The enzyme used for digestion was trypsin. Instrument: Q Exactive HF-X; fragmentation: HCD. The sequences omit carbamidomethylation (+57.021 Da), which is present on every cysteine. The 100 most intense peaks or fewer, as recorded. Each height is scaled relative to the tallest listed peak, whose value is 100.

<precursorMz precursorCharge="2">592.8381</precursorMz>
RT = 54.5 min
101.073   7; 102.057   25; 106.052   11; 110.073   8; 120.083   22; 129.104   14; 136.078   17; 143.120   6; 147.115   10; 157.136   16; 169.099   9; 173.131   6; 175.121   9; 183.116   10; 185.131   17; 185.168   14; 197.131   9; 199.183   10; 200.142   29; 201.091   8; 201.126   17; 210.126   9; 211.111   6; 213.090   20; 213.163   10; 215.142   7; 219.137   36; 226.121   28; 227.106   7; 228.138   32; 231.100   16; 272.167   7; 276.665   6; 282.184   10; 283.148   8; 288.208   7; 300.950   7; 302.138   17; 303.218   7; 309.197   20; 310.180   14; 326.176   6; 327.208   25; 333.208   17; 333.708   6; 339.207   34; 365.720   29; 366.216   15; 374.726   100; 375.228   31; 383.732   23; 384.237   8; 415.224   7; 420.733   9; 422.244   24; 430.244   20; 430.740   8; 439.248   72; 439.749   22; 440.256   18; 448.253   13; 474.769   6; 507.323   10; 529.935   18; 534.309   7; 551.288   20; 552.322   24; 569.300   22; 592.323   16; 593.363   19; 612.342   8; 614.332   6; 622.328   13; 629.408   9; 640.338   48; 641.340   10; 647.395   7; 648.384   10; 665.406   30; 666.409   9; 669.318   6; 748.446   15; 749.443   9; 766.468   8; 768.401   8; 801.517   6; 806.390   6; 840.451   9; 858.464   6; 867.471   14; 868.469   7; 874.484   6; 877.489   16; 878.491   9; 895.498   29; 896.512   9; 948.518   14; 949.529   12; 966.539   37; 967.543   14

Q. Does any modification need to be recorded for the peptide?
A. No modification to report.

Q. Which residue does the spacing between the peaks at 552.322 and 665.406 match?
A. The step is 113.084; leucine or isoleucine (L/I) has residue mass 113.084 and matches it.

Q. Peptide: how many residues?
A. The peptide has 11 residues.

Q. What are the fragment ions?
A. 101.073 = a1; 102.057 = imm E; 106.052 = y1; 200.142 = a2; 201.126 = y2-H2O; 210.126 = b2-H2O; 211.111 = b2-NH3; 219.137 = y2; 228.138 = b2; 272.167 = y3-H2O; 302.138 = internal-TEA; 309.197 = b3-H2O; 310.180 = b3-NH3; 327.208 = b3; 339.207 = internal-PQL; 415.224 = internal-LTEA; 440.256 = internal-PQLT; 534.309 = b5-H2O; 552.322 = b5; 569.300 = internal-PQLTE; 640.338 = internal-PQLTEA; 641.340 = internal-PQLTEA M+1; 647.395 = b6-H2O; 648.384 = b6-NH3; 665.406 = b6; 666.409 = b6 M+1; 748.446 = b7-H2O; 749.443 = b7-H2O M+1; 840.451 = y8-H2O; 858.464 = y8; 877.489 = b8-H2O; 878.491 = b8-H2O M+1; 895.498 = b8; 966.539 = b9; 967.543 = b9 M+1

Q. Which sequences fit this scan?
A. QVVPQLTEALS, probability 0.99

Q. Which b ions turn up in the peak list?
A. b2, b3, b5, b6, b8 and b9.

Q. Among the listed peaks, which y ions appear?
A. y1, y2 and y8.

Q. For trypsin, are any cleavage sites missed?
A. No missed cleavages.

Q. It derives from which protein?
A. Probable manganese-dependent inorganic pyrophosphatase (ppaC, A0AAW8RHB5, Carnobacterium divergens), residues 294 to 304; the same sequence is also encoded elsewhere (other genes: 1).